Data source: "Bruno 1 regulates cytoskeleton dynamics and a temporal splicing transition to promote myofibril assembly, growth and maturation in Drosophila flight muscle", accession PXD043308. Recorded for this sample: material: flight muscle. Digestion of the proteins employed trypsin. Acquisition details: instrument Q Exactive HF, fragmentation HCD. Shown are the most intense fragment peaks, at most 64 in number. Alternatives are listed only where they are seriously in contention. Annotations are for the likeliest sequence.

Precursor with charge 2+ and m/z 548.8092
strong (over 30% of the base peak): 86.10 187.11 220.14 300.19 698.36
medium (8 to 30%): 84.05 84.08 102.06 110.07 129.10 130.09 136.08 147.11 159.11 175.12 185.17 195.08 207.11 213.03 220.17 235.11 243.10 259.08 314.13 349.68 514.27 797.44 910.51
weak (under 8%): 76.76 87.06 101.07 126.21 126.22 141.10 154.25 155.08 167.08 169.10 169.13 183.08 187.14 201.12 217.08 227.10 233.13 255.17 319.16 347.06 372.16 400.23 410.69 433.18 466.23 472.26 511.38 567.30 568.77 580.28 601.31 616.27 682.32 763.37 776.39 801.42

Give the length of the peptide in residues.
10 residues.

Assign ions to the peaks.
698.36 is y6, 86.10 is L/I immonium, 187.11 is b2, 300.19 is b3, 159.11 is a2, 797.44 is y7, 349.68 is y6++, 175.12 is y1, 910.51 is y8, 514.27 is y4, 84.05 is Q-NH3 immonium, 87.06 is N immonium, 601.31 is y5, 169.10 is b2-H2O, 101.07 is Q immonium, 400.23 is y3

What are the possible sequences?
SVIVPSNPQR 99%

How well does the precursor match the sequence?
The computed m/z is 548.8091; the error is therefore +0.2 ppm.